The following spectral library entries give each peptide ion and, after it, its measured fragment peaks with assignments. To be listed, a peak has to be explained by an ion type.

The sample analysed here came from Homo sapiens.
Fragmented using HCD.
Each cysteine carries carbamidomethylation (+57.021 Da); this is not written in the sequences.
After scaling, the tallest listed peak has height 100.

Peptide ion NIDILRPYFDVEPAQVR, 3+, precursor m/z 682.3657
(120.0806,12) "imm F"
(136.0757,13) "imm Y"
(175.1189,13) "y1"
(200.1394,100) "a2"
(228.1343,18) "b2"
(261.1226,8) "int(PY)"
(285.6713,10) "y5++"
(297.1551,11) "int(PAQ)"
(343.1615,13) "b3"
(473.2809,6) "y4"
(570.3353,74) "y5"
(699.3801,22) "y6"
(725.4228,7) "b6"
(738.8793,8) "y12++"
(795.4255,15) "y13++"
(798.4453,19) "y7"
(851.9655,21) "y14++"
(909.4808,81) "y15++"
(1247.6421,18) "b10"
(1320.6573,18) "y11"
Certainty: 99%

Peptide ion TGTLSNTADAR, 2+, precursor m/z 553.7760
(159.0769,14) "b2"
(175.1195,8) "y1"
(187.1448,12) "int(TL-CO)"
(215.1396,7) "int(TL)"
(242.1146,19) "b3-H2O"
(246.1569,45) "y2"
(260.1246,29) "b3"
(355.1993,11) "b4-H2O"
(432.2236,11) "y4"
(465.7391,20) "y9-H2O++"
(533.2717,12) "y5"
(544.7719,8) "parent-H2O++"
(647.3121,30) "y6"
(716.3370,7) "y7-H2O"
(717.3254,8) "y7-NH3"
(734.3455,100) "y7"
(847.4255,29) "y8"
(948.4755,10) "y9"
Certainty: 99%

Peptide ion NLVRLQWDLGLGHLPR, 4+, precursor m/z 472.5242
(159.0919,32) "imm W"
(175.1190,35) "y1"
(272.1715,64) "y2"
(375.2248,49) "y7++"
(385.2563,44) "y3"
(431.7646,68) "y8++"
(489.2791,72) "y9++"
(573.8068,28) "y10-NH3++"
(579.3357,85) "y5"
(582.3213,42) "y10++"
(749.4406,100) "y7"
(862.5325,39) "y8"
(910.5323,31) "b7"
(977.5522,38) "y9"
Certainty: 99%